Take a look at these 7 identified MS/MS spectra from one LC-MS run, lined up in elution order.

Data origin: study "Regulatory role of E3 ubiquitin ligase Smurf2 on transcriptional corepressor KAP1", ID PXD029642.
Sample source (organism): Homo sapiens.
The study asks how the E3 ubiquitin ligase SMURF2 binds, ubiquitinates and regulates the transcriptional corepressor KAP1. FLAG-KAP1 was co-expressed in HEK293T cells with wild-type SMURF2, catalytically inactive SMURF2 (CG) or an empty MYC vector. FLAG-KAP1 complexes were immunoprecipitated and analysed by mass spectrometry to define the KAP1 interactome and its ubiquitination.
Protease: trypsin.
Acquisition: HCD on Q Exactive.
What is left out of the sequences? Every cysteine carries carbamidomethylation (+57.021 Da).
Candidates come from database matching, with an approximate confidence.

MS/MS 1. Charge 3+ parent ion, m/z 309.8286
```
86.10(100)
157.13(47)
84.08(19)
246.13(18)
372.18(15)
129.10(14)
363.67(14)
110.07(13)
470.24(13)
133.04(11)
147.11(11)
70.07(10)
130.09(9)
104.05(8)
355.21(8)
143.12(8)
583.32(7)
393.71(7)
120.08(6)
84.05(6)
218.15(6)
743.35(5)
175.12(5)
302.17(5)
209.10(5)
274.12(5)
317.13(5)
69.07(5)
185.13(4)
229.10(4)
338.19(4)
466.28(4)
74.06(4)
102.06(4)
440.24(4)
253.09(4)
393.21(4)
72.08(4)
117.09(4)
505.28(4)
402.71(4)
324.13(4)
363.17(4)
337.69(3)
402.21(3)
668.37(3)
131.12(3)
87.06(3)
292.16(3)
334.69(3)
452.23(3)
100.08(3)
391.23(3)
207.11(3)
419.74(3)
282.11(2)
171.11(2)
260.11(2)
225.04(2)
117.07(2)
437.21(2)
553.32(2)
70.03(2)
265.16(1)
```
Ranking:
- AICLDHAK [99%]
Matched peaks:
- 147.11: y1
- 74.06: y1(2+)
- 218.15: y2
- 355.21: y3
- 470.24: y4
- 583.32: y5
- 292.16: y5(2+)
- 743.35: y6
- 372.18: y6(2+)
- 185.13: b2
- 129.10: y1-H2O
- 130.09: y1-NH3
- 338.19: y3-NH3
- 452.23: y4-H2O
- 363.17: y6-H2O(2+)
- 363.67: y6-NH3(2+)
- 440.24: b4-H2O
- 157.13: a2
- 209.10: internal HA
- 246.13: internal IC-CO
- 253.09: internal DH
- 274.12: internal IC
- 324.13: internal DHA
- 437.21: internal LDHA
- 84.08: K-NH3 immonium
- 86.10: L/I immonium
- 110.07: H immonium
- 133.04: C(cam) immonium

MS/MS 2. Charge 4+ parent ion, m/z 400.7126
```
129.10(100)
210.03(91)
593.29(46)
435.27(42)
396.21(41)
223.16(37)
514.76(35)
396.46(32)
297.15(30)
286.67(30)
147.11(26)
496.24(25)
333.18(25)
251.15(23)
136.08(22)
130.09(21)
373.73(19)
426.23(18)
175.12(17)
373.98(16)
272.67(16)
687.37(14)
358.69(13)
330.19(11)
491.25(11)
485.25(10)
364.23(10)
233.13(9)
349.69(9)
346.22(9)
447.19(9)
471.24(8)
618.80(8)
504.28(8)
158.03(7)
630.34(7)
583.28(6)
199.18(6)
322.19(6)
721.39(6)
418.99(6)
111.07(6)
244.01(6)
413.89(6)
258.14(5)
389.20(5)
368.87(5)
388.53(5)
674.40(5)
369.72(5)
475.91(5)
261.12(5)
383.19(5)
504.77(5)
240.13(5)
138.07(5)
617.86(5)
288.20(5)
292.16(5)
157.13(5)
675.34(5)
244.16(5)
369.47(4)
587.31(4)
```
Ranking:
- HILAHSGYKPYGEK [99%]
Matched peaks:
- 147.11: y1
- 333.18: y3
- 496.24: y4
- 593.29: y5
- 297.15: y5(2+)
- 721.39: y6
- 471.24: y8(2+)
- 514.76: y9(2+)
- 583.28: y10(2+)
- 389.20: y10(3+)
- 675.34: y12(2+)
- 251.15: b2
- 364.23: b3
- 435.27: b4
- 286.67: b5(2+)
- 330.19: b6(2+)
- 358.69: b7(2+)
- 504.28: b9(2+)
- 368.87: b10(3+)
- 485.25: b13(3+)
- 129.10: y1-H2O
- 130.09: y1-NH3
- 258.14: y2-H2O
- 346.22: b3-H2O
- 349.69: b7-H2O(2+)
- 223.16: a2
- 396.21: parent-H2O(4+)
- 396.46: parent-NH3(4+)
- 233.13: internal PY-CO
- 261.12: internal PY
- 292.16: internal YK
- 322.19: internal LAH
- 447.19: internal PYGE
- 136.08: Y immonium

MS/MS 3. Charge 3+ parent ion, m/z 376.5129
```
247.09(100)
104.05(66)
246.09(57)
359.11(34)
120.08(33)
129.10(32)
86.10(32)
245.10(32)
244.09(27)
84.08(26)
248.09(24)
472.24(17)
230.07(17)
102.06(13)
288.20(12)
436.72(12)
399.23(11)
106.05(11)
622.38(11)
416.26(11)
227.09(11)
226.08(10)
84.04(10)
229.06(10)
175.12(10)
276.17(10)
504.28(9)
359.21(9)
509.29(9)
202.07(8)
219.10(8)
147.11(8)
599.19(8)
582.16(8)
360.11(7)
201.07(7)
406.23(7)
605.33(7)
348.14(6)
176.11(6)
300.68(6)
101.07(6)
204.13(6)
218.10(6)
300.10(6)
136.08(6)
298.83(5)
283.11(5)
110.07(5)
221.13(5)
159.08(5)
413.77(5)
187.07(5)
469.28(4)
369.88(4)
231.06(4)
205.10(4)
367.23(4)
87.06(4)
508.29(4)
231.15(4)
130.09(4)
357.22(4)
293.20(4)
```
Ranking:
- CGHEDLQLR [90%]
Matched peaks:
- 175.12: y1
- 288.20: y2
- 416.26: y3
- 599.19: b5
- 300.10: b5(2+)
- 399.23: y3-NH3
- 84.04: E-H2O immonium
- 86.10: L/I immonium
- 101.07: Q immonium
- 102.06: E immonium
- 110.07: H immonium

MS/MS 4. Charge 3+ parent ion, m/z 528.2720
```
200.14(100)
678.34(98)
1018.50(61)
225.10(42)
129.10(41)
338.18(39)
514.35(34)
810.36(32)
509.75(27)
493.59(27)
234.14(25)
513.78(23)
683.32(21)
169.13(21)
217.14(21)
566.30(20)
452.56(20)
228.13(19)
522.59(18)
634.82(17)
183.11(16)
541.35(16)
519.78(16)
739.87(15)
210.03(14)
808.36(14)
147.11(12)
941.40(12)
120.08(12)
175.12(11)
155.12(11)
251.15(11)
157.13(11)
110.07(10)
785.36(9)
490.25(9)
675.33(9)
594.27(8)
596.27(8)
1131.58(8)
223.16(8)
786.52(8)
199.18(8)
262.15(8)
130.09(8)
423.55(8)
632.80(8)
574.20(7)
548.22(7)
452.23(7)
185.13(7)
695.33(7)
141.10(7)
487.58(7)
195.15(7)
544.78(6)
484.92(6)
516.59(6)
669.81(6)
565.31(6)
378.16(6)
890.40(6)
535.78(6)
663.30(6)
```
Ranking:
- NISHIPERLCESK [99%]
Matched peaks:
- 147.11: y1
- 234.14: y2
- 1018.50: y8
- 509.75: y8(2+)
- 1131.58: y9
- 566.30: y9(2+)
- 634.82: y10(2+)
- 423.55: y10(3+)
- 678.34: y11(2+)
- 452.56: y11(3+)
- 490.25: y12(3+)
- 228.13: b2
- 452.23: b4
- 565.31: b5
- 675.33: b11(2+)
- 129.10: y1-H2O
- 130.09: y1-NH3
- 200.14: a2
- 522.59: parent-NH3(3+)
- 223.16: internal HI-CO
- 225.10: internal SH
- 251.15: internal HI
- 338.18: internal ISH
- 785.36: internal PERLCE
- 110.07: H immonium

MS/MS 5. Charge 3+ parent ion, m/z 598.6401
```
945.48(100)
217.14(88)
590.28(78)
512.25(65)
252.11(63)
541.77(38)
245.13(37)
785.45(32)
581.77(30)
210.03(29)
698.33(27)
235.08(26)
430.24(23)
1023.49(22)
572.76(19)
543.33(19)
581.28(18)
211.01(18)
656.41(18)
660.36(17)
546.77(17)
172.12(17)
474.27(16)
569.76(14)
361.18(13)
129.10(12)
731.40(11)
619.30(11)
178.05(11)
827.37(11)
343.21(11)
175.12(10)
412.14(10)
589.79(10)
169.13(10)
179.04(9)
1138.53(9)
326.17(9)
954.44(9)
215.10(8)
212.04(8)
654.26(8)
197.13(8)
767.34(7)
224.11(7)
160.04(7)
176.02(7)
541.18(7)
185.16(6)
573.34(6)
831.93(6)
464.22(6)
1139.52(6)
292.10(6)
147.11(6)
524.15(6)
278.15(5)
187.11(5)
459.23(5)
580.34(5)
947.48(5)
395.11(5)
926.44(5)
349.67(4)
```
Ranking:
- MSALKQSTSEASVLGER [90%]
Matched peaks:
- 175.12: y1
- 361.18: y3
- 474.27: y4
- 573.34: y5
- 660.36: y6
- 731.40: y7
- 947.48: y9
- 831.93: y16(2+)
- 459.23: b9-NH3(2+)

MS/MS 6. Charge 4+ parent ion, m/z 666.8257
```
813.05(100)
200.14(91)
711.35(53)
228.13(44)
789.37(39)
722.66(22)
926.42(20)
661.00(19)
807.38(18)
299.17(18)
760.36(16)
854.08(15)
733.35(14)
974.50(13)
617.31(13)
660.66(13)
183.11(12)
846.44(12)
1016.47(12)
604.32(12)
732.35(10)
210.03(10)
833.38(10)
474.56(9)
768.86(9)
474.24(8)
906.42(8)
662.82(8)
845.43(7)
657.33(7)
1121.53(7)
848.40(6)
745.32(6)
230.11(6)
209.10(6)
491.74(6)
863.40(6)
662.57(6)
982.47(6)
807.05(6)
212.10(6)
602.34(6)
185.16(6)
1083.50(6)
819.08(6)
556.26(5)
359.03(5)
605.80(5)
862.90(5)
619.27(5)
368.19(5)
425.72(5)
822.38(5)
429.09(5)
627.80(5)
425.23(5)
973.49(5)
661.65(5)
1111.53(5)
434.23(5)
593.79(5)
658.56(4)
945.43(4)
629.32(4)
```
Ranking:
- NLASIGEKWEDPNVEDQHKNQGR [99%]
Matched peaks:
- 474.24: y4
- 602.34: y5
- 434.23: y7(2+)
- 491.74: y8(2+)
- 1111.53: y9
- 556.26: y9(2+)
- 605.80: y10(2+)
- 662.82: y11(2+)
- 711.35: y12(2+)
- 474.56: y12(3+)
- 768.86: y13(2+)
- 833.38: y14(2+)
- 926.42: y15(2+)
- 1083.50: y18(2+)
- 722.66: y18(3+)
- 760.36: y19(3+)
- 789.37: y20(3+)
- 813.05: y21(3+)
- 228.13: b2
- 299.17: b3
- 425.72: y7-NH3(2+)
- 368.19: b4-H2O
- 200.14: a2
- 662.57: parent-NH3(4+)
- 212.10: internal PN

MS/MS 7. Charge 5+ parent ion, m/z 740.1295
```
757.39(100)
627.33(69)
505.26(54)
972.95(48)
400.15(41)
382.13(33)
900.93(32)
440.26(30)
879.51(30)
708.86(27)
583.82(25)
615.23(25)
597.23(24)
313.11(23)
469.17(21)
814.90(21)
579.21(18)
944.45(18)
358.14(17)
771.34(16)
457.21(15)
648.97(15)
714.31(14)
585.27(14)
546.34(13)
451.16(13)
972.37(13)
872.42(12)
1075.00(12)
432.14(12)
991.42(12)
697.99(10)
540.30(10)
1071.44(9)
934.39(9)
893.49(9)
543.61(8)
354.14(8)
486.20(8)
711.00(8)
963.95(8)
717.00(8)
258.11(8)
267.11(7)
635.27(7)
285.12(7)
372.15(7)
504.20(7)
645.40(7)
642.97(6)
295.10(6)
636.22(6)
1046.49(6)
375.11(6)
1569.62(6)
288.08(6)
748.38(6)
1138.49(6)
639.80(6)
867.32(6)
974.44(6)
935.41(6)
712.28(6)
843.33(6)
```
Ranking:
- [-17.0265]-QGSGSSQPMEVQEGYGFGSGDDPYSSAEPHVSGVKR [99%]
Matched peaks:
- 546.34: y5
- 645.40: y6
- 879.51: y8
- 440.26: y8(2+)
- 540.30: y10(2+)
- 583.82: y11(2+)
- 627.33: y12(2+)
- 708.86: y13(2+)
- 757.39: y14(2+)
- 505.26: y14(3+)
- 814.90: y15(2+)
- 543.61: y15(3+)
- 872.42: y16(2+)
- 900.93: y17(2+)
- 944.45: y18(2+)
- 972.95: y19(2+)
- 648.97: y19(3+)
- 1046.49: y20(2+)
- 697.99: y20(3+)
- 1075.00: y21(2+)
- 717.00: y21(3+)
- 313.11: b4
- 400.15: b5
- 615.23: b7
- 712.28: b8
- 843.33: b9
- 972.37: b10
- 1071.44: b11
- 748.38: y14-H2O(2+)
- 963.95: y19-H2O(2+)
- 295.10: b4-H2O
- 382.13: b5-H2O
- 469.17: b6-H2O
- 597.23: b7-H2O
- 285.12: a4
- 372.15: a5
- 258.11: internal QE
- 288.08: internal GDD
- 358.14: internal PME
- 375.11: internal SGDD
- 457.21: internal PMEV
- 585.27: internal PMEVQ
- 635.27: internal PYSSAE
- 714.31: internal PMEVQE